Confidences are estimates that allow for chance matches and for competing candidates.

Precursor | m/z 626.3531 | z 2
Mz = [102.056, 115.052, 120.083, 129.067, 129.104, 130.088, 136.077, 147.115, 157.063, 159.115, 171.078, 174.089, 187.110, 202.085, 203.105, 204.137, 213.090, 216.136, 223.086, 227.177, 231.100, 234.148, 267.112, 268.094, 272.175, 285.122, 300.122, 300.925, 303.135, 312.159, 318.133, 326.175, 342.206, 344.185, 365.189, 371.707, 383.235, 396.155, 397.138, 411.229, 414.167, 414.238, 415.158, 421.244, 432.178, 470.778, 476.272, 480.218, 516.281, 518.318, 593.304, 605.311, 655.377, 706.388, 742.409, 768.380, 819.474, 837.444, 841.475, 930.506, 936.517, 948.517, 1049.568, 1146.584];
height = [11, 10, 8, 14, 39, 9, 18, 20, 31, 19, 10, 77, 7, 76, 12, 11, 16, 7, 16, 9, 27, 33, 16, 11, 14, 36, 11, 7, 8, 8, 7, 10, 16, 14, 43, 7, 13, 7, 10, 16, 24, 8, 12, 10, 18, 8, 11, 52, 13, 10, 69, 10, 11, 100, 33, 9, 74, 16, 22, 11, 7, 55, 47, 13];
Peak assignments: imm. F = 120.08; b2+ = 213.09; y2+ = 272.18; b3+ = 312.16; y6++ = 371.71; a4+ = 383.24; b4+ = 411.23; y7++ = 421.24; y8++ = 470.78; y4+ = 518.32; y5+ = 655.38; y6+ = 742.41; y7+ = 841.48
What it could be: {"(pyro)-QTVVVSHFVPR": "90%"}
Elemental formula: C58H90N16O15
Backbone bonds with an ion: 7 of 10
Precursor neutral mass: 1250.692 Da
Order not fixed by the main ion series: Q1-T2, F8-V9, P10-R11
Likely interfering peptide: NSTEIILDMSK (2+, m/z 625.82): y1+ = 147.12; b2+ = 202.09; y2+ = 234.15; b3+ = 303.14; y3+ = 365.19; b4+ = 432.18; y4+ = 480.22; y5+ = 593.30; y6+ = 706.39; y7+ = 819.47; y8+ = 948.52; y9+ = 1049.57

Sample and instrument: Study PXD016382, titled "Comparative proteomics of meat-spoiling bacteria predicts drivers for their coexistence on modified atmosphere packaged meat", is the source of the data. The sample: material: bacterial cells; medium: meat simulation medium; time: exponential growth phase. The proteins had been digested by trypsin. Acquisition: HCD on Q Exactive HF-X.